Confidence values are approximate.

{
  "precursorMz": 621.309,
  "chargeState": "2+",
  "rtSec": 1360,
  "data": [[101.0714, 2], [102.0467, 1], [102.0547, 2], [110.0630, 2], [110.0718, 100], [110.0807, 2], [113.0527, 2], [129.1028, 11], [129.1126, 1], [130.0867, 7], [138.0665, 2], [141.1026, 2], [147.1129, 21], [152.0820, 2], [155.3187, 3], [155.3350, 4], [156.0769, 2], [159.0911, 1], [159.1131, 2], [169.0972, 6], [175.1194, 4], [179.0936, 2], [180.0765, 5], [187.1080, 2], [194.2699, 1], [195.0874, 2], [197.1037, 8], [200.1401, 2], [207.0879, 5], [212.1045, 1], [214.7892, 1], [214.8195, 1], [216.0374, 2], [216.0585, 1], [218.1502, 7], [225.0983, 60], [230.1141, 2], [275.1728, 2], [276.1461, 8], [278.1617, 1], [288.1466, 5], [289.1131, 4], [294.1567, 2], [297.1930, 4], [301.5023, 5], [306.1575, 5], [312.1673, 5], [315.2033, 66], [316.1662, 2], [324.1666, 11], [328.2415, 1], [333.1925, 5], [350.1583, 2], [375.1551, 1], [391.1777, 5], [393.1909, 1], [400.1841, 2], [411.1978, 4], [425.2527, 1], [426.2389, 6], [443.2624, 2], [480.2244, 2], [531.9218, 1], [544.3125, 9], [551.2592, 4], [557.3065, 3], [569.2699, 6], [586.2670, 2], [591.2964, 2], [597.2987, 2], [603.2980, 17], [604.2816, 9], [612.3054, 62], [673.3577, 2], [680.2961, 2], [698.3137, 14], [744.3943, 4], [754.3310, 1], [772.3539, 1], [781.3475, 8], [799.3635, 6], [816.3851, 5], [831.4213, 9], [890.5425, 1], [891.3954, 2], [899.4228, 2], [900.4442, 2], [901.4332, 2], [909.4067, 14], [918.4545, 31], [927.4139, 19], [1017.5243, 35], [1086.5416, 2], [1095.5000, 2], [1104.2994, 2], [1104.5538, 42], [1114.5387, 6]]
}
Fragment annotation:
| m/z | ion |
|---|---|
| 147.1129 | y1 |
| 218.1502 | y2 |
| 315.2033 | y3 |
| 443.2624 | y4 |
| 544.3125 | y5 |
| 673.3577 | y6 |
| 744.3943 | y7 |
| 831.4213 | y8 |
| 918.4545 | y9 |
| 1017.5243 | y10 |
| 1104.5538 | y11 |
| 225.0983 | b2 |
| 324.1666 | b3 |
| 411.1978 | b4 |
| 569.2699 | b6 |
| 698.3137 | b7 |
| 799.3635 | b8 |
| 400.1841 | b8 2+ |
| 927.4139 | b9 |
| 1095.5000 | b11 |
| 129.1028 | y1-H2O |
| 130.0867 | y1-NH3 |
| 200.1401 | y2-H2O |
| 297.1930 | y3-H2O |
| 425.2527 | y4-H2O |
| 426.2389 | y4-NH3 |
| 900.4442 | y9-H2O |
| 901.4332 | y9-NH3 |
| 1086.5416 | y11-H2O |
| 207.0879 | b2-H2O |
| 306.1575 | b3-H2O |
| 393.1909 | b4-H2O |
| 480.2244 | b5-H2O |
| 551.2592 | b6-H2O |
| 680.2961 | b7-H2O |
| 781.3475 | b8-H2O |
| 391.1777 | b8-H2O 2+ |
| 909.4067 | b9-H2O |
| 197.1037 | a2 |
| 899.4228 | a9 |
| 612.3054 | prec-H2O 2+ |
| 141.1026 | internal PA-CO |
| 159.1131 | internal SV-CO |
| 169.0972 | internal PA |
| 187.1080 | internal SV |
| 212.1045 | internal TQ-H2O |
| 230.1141 | internal TQ |
| 101.0714 | Q immonium |
| 102.0547 | E immonium |
| 110.0718 | H immonium |
Call: HSVSSAETQPAK
Confidence in the match: 0.99
Modified residues: none
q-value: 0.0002
Source protein: Erythrocyte membrane protein band 4.1 like 2 (EPB41L2, A0A8V0XPT4)
Taxon: Gallus gallus

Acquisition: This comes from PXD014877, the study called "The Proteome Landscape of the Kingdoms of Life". Sample details: organism: Gallus gallus; fraction: high-pH fraction 7. enzyme=trypsin. Instrument = Q Exactive; fragmentation = HCD.